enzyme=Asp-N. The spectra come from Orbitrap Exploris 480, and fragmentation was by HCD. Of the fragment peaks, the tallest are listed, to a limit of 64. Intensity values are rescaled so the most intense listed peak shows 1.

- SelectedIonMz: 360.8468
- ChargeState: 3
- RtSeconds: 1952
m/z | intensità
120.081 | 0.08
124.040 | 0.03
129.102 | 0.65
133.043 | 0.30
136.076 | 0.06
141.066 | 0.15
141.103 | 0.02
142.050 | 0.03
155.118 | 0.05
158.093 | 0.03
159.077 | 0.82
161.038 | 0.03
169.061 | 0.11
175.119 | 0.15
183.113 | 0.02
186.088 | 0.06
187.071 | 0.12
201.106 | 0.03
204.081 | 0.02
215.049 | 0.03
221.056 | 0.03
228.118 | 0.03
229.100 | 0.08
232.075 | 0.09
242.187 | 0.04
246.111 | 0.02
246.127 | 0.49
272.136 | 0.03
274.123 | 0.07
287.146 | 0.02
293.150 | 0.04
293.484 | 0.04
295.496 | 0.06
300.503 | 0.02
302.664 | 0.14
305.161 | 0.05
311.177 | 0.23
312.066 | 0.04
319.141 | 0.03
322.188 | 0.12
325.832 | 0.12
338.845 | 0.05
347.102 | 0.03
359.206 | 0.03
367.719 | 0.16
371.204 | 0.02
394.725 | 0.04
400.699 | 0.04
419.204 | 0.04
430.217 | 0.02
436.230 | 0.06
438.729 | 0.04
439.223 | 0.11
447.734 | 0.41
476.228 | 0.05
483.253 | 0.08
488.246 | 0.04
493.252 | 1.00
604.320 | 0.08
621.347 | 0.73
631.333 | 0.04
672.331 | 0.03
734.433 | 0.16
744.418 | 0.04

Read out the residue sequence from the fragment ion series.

The 3+ precursor ion, m/z 360.8468, has neutral mass 1079.519 Da.

y ladder (C-terminus first), start = water + proton (19.018):
y1 175.119: +156.101 = R
y2 322.188: +147.069 = F
y3 436.230: +114.042 = N
y4 493.252: +57.022 = G
y5 621.347: +128.095 = K
y6 734.433: +113.086 = L/I
Mass difference, last y ion to MH+: 346.09 = a gap consistent with C(+57.02) + W

The b ions, taken from the N-terminus, build up from a proton (1.007):
b ion 187.071: +186.064 = a gap consistent with W, or A + D, or E + G
b ion 347.102: +160.031 = C(+57.02)

The steps fix {186.064}C[Carbamidomethyl]LKGNFR, where a mass stands for residues that they leave open. L is written for L/I.

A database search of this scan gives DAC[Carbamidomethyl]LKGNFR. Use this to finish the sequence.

- DA: calculated 186.064, observed 186.064
Calculated mass 1079.518 Da; observed 1079.519 Da.

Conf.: very high, 99%
Peak assignments:
* 120.081 = imm F
* 133.043 = imm C(cam)
* 158.093 = y1-17
* 159.077 = a2
* 169.061 = b2-18
* 175.119 = y1
* 187.071 = b2
* 204.081 = internal AC[Carbamidomethyl]-28
* 232.075 = internal AC[Carbamidomethyl]
* 242.187 = internal LK
* 246.127 = internal C[Carbamidomethyl]L-28
* 274.123 = internal C[Carbamidomethyl]L
* 302.664 = y5-17^2+
* 305.161 = y2-17
* 311.177 = y5^2+
* 319.141 = internal GNF
* 322.188 = y2
* 347.102 = b3
* 359.206 = y6-17^2+
* 367.719 = y6^2+
* 419.204 = y3-17
* 436.230 = y3
* 439.223 = y7-17^2+
* 447.734 = y7^2+
* 476.228 = y4-17
* 483.253 = y8^2+
* 493.252 = y4
* 604.320 = y5-17
* 621.347 = y5
* 734.433 = y6